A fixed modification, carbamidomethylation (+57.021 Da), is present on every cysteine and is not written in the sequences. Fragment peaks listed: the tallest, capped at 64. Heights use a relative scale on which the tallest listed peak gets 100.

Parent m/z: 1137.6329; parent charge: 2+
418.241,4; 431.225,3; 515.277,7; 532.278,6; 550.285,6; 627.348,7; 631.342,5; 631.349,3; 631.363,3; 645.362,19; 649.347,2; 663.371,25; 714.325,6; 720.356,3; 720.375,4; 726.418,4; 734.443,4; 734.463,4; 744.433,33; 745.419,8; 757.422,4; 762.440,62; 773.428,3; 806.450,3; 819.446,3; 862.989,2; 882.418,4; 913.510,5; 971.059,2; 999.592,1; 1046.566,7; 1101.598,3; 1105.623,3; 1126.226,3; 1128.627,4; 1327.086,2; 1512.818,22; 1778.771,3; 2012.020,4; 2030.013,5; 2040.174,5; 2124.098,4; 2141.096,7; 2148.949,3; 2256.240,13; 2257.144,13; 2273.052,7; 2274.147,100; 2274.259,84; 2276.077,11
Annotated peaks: 431.23 (b4-H2O+), 515.28 (y10-NH3++), 532.28 (b5-H2O+), 550.29 (b5+), 645.36 (b6-H2O+), 663.37 (b6+), 720.38 (y6+), 734.44 (a7+), 744.43 (b7-H2O+), 762.44 (b7+), 806.45 (y15++), 819.45 (y7+), 862.99 (y16++), 913.51 (y17++), 1046.57 (y10+), 1128.63 (precursor-H2O++), 1512.82 (y14+), 2040.17 (y19+), 2274.26 (precursor+)
Interpretation: AYTLTLVPQLQGGLVDGM[+15.9949]ILR (prob. 90%)
Formula: C102H172N26O30S; Precursor mass error: +2.6 ppm; Share of listed intensity explained: 55%; Cleavages seen: 8 of 20; Source protein: Tail fiber protein (A0A6M4B7C7); Order not shown by the fragments: A1-Y2, T3-L4, P8-Q11, G12-L14, D16-R21

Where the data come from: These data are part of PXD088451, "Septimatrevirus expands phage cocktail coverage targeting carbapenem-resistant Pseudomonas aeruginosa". Protease for the digest: trypsin. The instrument in this experiment was timsTOF HT.